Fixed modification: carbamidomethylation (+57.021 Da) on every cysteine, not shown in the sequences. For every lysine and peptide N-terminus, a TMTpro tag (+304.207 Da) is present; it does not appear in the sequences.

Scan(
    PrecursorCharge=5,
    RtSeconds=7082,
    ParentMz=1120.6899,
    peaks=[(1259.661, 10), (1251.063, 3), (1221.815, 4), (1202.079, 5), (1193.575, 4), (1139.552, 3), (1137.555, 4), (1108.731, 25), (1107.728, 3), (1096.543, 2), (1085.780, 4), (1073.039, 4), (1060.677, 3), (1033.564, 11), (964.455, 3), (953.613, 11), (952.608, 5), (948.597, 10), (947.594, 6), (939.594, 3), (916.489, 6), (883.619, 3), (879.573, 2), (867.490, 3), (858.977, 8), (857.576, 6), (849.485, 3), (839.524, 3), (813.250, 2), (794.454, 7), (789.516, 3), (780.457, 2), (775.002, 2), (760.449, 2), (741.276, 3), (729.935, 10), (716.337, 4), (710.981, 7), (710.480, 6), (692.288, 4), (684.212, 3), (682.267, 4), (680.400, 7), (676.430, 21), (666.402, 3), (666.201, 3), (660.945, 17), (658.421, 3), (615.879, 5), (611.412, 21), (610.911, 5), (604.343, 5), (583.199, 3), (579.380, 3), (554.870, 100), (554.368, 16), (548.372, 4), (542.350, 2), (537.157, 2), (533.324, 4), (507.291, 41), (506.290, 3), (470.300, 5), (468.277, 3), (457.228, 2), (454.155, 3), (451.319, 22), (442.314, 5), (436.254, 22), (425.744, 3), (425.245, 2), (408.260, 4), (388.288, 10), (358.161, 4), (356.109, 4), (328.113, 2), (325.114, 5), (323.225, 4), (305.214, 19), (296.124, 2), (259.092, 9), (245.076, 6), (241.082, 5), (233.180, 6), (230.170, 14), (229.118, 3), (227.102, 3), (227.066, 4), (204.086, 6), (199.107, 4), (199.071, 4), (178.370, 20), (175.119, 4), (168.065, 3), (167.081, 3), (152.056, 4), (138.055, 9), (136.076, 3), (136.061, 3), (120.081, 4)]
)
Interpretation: MAPPPKEVEEDS[Phospho]EDEEMS[Phospho]EDEDDS[Phospho]S[Phospho]GEEEVVIPQKK 90%
Formula: C198[13C]28H364N44[15N]8O98P4S2
Theoretical neutral mass: 5598.4192 Da
Error: -1.1 ppm
Intensity explained: 55%
Backbone bonds with an ion: 18 of 35
Protein: Nucleolin (Ncl, P09405)
Residues: 17-52
Species: Mus musculus
Observed mass: 5598.413 Da
Stretches of unproven order: P4-K6, S12-E16, M17-E27, P33-Q34
Marked peaks:
  227.066 int(ED-18)
  229.118 int(EV)
  241.082 int(EE-18)
  245.076 int(ED)
  259.092 int(EE)
  305.214 cleaved tag
  358.161 int(EVE)
  408.260 a1
  436.254 b1
  442.314 y2^2
  451.319 y1
  457.228 int(EEVV)
  507.291 b2
  554.870 y4^2
  604.343 b3
  611.412 y5^2
  615.879 b6^2
  658.421 int(PQK)
  660.945 y6^2
  680.400 b7^2
  710.480 y7^2
  710.981 y7^2 M+1
  729.935 b8^2
  775.002 y8^2
  794.454 b9^2
  839.524 y9^2
  858.977 b10^2
  883.619 y2
  916.489 b11^2
  1073.039 b14-98^2
  1108.731 y4
  1137.555 b15-98^2
  1202.079 b16-98^2
  1221.815 y5
  1251.063 b16^2

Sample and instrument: The sample was sourced from Mus musculus. Sample details: material: pancreas tissue; extract: phosphopeptide enrichment (Fe-NTA). Proteins were digested with trypsin. Fragmentation was carried out by HCD, with Orbitrap Fusion Lumos as the instrument.